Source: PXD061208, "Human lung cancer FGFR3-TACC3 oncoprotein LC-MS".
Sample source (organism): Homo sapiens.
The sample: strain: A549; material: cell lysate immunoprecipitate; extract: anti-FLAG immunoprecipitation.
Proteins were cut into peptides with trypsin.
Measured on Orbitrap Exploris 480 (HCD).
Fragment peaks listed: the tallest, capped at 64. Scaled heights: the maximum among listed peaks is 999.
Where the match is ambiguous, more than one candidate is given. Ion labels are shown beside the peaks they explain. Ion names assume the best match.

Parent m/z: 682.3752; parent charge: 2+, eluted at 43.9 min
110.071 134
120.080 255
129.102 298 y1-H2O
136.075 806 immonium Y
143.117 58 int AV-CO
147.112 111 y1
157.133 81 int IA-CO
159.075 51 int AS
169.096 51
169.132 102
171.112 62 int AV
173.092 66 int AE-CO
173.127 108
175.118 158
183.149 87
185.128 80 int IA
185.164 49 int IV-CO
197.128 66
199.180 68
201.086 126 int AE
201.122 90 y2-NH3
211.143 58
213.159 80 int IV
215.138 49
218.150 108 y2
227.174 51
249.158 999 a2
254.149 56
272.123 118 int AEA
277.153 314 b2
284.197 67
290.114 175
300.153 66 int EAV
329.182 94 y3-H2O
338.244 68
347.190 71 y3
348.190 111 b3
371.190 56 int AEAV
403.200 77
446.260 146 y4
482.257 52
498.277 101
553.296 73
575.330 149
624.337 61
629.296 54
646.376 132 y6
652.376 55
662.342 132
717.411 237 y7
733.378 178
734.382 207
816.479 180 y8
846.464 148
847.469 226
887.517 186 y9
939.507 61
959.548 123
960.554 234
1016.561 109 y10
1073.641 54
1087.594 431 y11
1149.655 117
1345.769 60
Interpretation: YIAEAVASIVEAK (99%)
Modified residues: none | Precursor error: -2.7 ppm | Bonds covered: 10 of 12 | Source protein: Regulator of nonsense transcripts 2 (UPF2, Q9HAU5) | Location: 201-213 | Taxon: Homo sapiens | Stretches of unproven order: Y1-I2, S8-I9